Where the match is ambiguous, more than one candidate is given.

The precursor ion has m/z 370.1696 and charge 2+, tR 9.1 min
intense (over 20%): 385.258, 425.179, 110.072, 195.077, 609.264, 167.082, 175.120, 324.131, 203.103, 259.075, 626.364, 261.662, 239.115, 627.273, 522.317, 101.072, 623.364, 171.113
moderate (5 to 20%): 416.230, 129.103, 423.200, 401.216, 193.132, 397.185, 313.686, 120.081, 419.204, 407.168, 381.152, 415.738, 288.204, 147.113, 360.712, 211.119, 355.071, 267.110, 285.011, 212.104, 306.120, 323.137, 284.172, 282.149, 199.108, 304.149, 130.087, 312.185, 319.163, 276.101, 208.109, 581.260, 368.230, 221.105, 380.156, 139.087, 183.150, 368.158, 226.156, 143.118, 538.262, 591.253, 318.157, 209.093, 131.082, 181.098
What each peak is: y1 +K (147.113) | y3 +GD (319.163) | y5 +FD (581.260) | y1-18 (129.103) | y1-17 (130.087) | a2 (131.082) | F immonium (120.081)
Best hit: GTFDGDK - 85%; else none of these - 15%
Mass error: +8.4 ppm
Bond coverage: 3 of 6
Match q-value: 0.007
Organism: Homo sapiens
Stretches of unproven order: G1-T2, F3-D4, G5-D6

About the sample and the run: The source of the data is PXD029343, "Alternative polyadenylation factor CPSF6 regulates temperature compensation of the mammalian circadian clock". Sample origin: Homo sapiens. Experimental condition: strain: U-2 OS; material: cells. Proteins were digested with trypsin. Measured on Q Exactive HF (HCD).